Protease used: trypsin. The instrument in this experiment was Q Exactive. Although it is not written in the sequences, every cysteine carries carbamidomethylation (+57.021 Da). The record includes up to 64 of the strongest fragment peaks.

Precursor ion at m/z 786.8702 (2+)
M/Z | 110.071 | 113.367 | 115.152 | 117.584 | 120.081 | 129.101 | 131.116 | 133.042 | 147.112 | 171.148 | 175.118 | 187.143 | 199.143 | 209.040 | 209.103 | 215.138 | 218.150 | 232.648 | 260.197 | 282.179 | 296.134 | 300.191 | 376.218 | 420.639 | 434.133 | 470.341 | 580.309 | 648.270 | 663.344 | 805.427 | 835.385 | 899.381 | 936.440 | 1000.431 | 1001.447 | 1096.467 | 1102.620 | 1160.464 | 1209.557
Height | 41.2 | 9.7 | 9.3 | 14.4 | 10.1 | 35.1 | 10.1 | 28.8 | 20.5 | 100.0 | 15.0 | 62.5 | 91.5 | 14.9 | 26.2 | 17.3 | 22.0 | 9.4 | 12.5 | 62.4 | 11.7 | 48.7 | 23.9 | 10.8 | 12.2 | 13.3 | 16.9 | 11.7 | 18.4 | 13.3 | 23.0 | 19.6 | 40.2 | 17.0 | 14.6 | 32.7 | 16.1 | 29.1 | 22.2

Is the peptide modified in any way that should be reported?
Yep: oxidation on M9.

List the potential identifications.
1) VVTLCTGDM[Oxidation]GFSAAK | 0.99

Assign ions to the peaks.
171.148,a(2)
199.143,b(2)
187.143,int(TL-28)
282.179,b(3)-18
300.191,b(3)
936.440,y(10)-64
129.101,y(1)-18
1096.467,y(11)-64
1160.464,y(11)
133.042,immonium C(cam)
376.218,y(4)
835.385,y(9)-64
218.150,y(2)
147.112,y(1)
899.381,y(9)
663.344,y(7)-64
215.138,int(TL)
1000.431,y(10)
580.309,y(6)
434.133,int(CTGD)
120.081,immonium F

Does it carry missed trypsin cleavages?
None present.